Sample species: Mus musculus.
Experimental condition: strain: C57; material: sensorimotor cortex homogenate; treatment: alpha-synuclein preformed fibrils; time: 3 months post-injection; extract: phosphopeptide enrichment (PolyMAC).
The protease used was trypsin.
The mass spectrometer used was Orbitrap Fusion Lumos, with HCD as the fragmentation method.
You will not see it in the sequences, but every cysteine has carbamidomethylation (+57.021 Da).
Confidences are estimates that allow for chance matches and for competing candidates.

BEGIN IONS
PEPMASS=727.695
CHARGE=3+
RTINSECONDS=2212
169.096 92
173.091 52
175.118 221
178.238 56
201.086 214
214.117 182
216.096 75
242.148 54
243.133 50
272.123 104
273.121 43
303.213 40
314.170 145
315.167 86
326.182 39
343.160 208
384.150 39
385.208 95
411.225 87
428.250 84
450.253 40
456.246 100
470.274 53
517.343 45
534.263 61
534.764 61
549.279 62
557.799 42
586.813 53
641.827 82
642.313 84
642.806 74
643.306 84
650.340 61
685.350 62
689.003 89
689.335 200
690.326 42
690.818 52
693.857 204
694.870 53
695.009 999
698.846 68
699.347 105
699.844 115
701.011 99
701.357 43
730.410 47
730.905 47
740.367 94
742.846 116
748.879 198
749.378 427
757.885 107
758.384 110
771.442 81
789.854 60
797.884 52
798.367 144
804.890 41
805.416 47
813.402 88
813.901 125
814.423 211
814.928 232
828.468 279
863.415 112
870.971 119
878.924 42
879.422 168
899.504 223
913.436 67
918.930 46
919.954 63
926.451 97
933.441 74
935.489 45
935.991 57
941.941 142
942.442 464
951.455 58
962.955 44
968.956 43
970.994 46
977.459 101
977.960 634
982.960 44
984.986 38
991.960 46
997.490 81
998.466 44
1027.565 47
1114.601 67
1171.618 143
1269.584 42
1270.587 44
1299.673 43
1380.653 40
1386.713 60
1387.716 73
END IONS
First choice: AAAELLQSQGSQAGGS(+79.97)QTLKR [0.95]
Formula: C86H150N29O35P | Matched intensity: 41% | Bonds covered: 10 of 20 | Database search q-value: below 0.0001 | From protein: Septin-6 (Septin6, Q9R1T4) | Location: 401-421 | Stretches of unproven order: L6-Q7, S8-Q9, G10-Q12, G14-Q17, T18-L19
Matched peaks:
  175.118 y1
  214.117 b3
  272.123 internal AAE
  273.121 internal SQG
  303.213 y2
  314.170 internal AEL
  315.167 a4
  343.160 b4
  385.208 internal AAEL
  428.250 a5
  450.253 y9-H3PO4²⁺
  456.246 b5
  517.343 y4
  557.799 y11-H3PO4²⁺
  650.340 y13-H3PO4²⁺
  690.326 y13-H2O²⁺
  690.818 y13-NH3²⁺
  693.857 y14-H3PO4²⁺
  742.846 y14²⁺
  757.885 y15-H3PO4²⁺
  758.384 y15-H3PO4²⁺ M+1
  771.442 y7-H3PO4
  797.884 y15-H2O²⁺
  798.367 y15-NH3²⁺
  814.423 y16-H3PO4²⁺
  814.928 y16-H3PO4²⁺ M+1
  828.468 y8-H3PO4
  863.415 y16²⁺
  870.971 y17-H3PO4²⁺
  899.504 y9-H3PO4
  919.954 y17²⁺
  926.451 y8
  935.489 y18-H3PO4²⁺
  935.991 y18-H3PO4²⁺ M+1
  970.994 y19-H3PO4²⁺
  997.490 y9
  1027.565 y10-H3PO4
  1114.601 y11-H3PO4
  1171.618 y12-H3PO4
  1269.584 y12
  1270.587 y12 M+1
  1299.673 y13-H3PO4
  1386.713 y14-H3PO4
  1387.716 y14-H3PO4 M+1